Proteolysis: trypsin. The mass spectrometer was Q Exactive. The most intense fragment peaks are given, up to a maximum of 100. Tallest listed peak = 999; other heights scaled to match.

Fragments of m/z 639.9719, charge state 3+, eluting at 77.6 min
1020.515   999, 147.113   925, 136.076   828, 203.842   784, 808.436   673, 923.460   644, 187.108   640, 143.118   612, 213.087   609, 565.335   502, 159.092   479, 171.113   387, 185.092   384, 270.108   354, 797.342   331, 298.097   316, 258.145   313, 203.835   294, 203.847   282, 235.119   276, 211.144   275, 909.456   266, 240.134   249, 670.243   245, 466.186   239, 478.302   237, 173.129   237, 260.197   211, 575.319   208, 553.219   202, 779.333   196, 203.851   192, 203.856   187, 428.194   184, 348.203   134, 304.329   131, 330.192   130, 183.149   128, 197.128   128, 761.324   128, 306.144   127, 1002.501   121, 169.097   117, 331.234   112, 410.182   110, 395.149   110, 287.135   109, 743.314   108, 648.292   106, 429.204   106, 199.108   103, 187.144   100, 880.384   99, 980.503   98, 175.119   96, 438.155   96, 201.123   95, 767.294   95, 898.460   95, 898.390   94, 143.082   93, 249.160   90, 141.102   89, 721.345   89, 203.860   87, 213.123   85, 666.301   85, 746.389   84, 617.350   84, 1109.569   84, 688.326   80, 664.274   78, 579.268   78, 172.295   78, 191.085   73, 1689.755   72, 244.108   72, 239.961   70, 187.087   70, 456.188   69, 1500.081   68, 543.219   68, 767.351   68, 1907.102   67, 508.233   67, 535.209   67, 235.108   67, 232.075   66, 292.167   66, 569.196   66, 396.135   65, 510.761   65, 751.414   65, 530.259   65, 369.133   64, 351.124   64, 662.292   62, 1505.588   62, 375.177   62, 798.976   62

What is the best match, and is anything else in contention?
LPHC(+57.02)ASMTPDGWSFALK
Match confidence: very high

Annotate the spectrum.
y1 at 147.113; imm(W) at 159.092; a2 at 183.149; b2 at 211.144; y2 at 260.197; internal PDG at 270.108; internal SFA at 306.144; b3-H2O at 330.192; y3 at 331.234; b3 at 348.203; internal HC(+57.02)A at 369.133; internal PHC(+57.02) at 395.149; internal PDGW at 456.188; internal PHC(+57.02)A at 466.186; y4 at 478.302; b4 at 508.233; y9++ at 510.761; internal PDGWS at 543.219; internal PHC(+57.02)AS at 553.219; y5 at 565.335; b5 at 579.268; b6-H2O at 648.292; b6 at 666.301; y6 at 751.414; b7-H2O at 779.333; b7 at 797.342; y7 at 808.436; b8-H2O at 880.384; b8 at 898.390; y8 at 923.460; y9-H2O at 1002.501; y9 at 1020.515; y15-H2O at 1689.755

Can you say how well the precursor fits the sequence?
Theoretical m/z 639.9711; mass error +1.3 ppm.

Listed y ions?
y1, y2, y3, y4, y5, y6, y7, y8 and y9.

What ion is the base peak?
m/z 1020.515 represents y9, namely the last 9 residues (PDGWSFALK), charge 1+.